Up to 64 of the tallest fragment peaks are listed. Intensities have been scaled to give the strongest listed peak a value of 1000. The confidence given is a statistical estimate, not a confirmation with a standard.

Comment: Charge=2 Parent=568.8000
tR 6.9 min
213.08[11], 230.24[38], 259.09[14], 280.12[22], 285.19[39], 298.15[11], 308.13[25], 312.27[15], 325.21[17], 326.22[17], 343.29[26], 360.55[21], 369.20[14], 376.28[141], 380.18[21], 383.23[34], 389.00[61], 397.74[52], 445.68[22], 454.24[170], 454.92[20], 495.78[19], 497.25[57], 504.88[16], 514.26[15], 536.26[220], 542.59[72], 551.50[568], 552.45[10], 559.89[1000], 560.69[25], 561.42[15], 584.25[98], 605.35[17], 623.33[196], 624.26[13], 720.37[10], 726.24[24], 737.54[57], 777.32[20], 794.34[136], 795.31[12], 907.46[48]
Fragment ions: 376.28 [y1], 536.26 [y2], 623.33 [y3], 737.54 [y4], 794.34 [y5], 397.74 [y5^2], 907.46 [y6], 454.24 [y6^2], 230.24 [b2], 343.29 [b3], 383.23 [b4-NH3], 497.25 [b5-NH3], 584.25 [b6-NH3], 559.89 [precursor-H2O^2], 624.26 [y3 iso1], 795.31 [y5 iso1]
Proposed peptides:
1. QTIGNSC(cam)K(tmt)	99%
Modifications: carbamidomethylation on C7 and a TMT 6/10/11-plex tag on K8
Monoisotopic mass: 1135.5858 Da
Mass error: -0.4 ppm
Cleavages seen: 6 of 7
Neutral mass: 1135.585 Da
Stretches of unproven order: Q1-T2

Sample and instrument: Species in the dataset: Homo sapiens and Mus musculus. Experimental condition: material: sorted blood reticulocytes; method: TMT multiplexed, SPS-MS3 with FAIMS; fraction: BPRP fraction 07. The digestion used trypsin. Ion dissociation was performed by CID. MS2 resolution: low (0.5 m/z tolerance).